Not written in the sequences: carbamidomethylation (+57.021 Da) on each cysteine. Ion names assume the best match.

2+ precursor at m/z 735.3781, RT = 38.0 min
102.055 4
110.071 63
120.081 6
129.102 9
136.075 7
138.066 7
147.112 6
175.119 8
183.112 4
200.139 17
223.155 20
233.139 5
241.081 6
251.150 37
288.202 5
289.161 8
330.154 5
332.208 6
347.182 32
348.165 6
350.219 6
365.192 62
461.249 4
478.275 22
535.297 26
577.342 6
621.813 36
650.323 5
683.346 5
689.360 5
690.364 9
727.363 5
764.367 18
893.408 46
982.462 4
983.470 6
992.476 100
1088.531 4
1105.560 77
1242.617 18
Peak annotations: 175.119 y1 +R, 289.161 y3 +GG, 535.297 y5 +FV, 650.323 y6 +D, 764.367 y7 +N, 893.408 y8 +E, 992.476 y9 +V, 1105.560 y10 +L, 1242.617 y11 +H, 621.813 y11++, 365.192 b3 +NLH, 478.275 b4 +L, 577.342 b5 +V, 1088.531 y10-NH3, 347.182 b3-H2O, 348.165 b3-NH3, 461.249 b4-NH3, 689.360 b6-NH3, 200.139 a2, 223.155 LH-CO internal, 251.150 LH internal, 350.219 HLV internal, 102.055 Imm-E, 110.071 Imm-H, 120.081 Imm-F
Matches:
1) NLHLVENDFVGGR 99%
Mods: none | Chemical formula: C64H100N20O20 | Share of listed intensity explained: 88% | Measured neutral mass: 1468.742 Da | Specificity: one end was not made by the enzyme | Order taken from the database: N1-L2, F9-V10

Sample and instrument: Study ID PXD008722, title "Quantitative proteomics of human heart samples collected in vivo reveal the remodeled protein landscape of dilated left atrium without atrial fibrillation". Species: Homo sapiens. The digesting enzyme was trypsin. Which instrument and fragmentation? Q Exactive and HCD.